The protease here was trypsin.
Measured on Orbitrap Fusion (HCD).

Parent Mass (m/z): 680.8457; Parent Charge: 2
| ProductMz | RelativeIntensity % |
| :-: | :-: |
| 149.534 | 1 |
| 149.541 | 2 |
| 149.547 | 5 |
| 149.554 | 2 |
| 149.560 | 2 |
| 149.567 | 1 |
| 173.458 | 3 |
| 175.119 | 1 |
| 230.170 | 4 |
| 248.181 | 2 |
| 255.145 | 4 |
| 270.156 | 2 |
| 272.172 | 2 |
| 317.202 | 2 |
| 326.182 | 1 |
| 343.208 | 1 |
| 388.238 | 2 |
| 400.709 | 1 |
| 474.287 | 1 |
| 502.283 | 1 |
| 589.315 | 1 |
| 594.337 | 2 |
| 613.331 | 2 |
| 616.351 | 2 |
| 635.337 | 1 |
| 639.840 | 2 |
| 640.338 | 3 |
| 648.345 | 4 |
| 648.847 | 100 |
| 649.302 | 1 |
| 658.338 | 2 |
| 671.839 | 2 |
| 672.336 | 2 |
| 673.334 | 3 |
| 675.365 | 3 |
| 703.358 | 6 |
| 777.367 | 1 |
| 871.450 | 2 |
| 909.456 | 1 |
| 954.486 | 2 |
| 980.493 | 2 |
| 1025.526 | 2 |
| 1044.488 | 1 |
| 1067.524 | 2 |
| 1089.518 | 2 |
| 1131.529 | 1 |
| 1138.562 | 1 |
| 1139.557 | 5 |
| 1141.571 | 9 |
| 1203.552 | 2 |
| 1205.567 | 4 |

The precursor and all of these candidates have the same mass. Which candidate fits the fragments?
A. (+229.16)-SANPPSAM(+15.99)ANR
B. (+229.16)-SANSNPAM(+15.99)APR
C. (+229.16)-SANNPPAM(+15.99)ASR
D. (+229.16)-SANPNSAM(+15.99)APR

Which one? B, (+229.16)-SANSNPAM(+15.99)APR. b and y ions matched in the spectrum: 5 for A, 12 for B, 5 for C and 9 for D.

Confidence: 99%
Peaks accounted for:
175.119 → y1
272.172 → y2
343.208 → y3
658.338 → y6
1044.488 → y10
317.202 → b1
388.238 → b2
502.283 → b3
589.315 → b4
703.358 → b5
871.450 → b7
1089.518 → b9
255.145 → y2-NH3
326.182 → y3-NH3
594.337 → y6-CH4SO
909.456 → y9-CH4SO
980.493 → y10-CH4SO
954.486 → b8-CH4SO
1025.526 → b9-CH4SO
474.287 → a3
675.365 → a5
648.847 → parent-CH4SO^2+
671.839 → parent-H2O^2+
672.336 → parent-NH3^2+
230.170 → tag ion